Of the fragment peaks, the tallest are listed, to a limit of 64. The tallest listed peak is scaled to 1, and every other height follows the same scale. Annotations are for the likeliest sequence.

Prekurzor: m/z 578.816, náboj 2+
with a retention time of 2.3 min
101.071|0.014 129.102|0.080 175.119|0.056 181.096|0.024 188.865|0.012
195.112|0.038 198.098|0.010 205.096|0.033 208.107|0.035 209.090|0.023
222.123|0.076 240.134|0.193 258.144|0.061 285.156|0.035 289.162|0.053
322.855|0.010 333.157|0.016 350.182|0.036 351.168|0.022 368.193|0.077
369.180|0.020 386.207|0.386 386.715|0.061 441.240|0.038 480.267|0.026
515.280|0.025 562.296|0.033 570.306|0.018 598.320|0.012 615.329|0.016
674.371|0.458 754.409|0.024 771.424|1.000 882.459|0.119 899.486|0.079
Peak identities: 175.119 [y1] | 480.267 [y4] | 289.162 [y5^2+] | 674.371 [y6] | 771.424 [y7] | 899.486 [y8] | 258.144 [b2] | 386.207 [b3] | 754.409 [y7-NH3] | 882.459 [y8-NH3] | 240.134 [b2-H2O] | 368.193 [b3-H2O] | 369.180 [b3-NH3] | 562.296 [b5-H2O] | 570.306 [parent-NH3^2+] | 195.112 [int(PP)] | 101.071 [immonium Q]
Rank 1: EKQPPPPAHR
P(correct): 0.99
Lower-ranked matches: none close
Mods: none
Molecular formula: C51H81N17O14
Residues whose order the peaks leave open: E1-K2, P7-H9

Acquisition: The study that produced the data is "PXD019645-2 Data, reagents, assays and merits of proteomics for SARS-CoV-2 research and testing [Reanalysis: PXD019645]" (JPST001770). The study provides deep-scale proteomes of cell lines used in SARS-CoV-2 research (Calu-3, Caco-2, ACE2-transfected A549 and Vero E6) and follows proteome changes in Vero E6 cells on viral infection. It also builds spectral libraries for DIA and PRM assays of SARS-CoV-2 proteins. The enzyme used for digestion was trypsin. Acquisition was done on Orbitrap Fusion Lumos.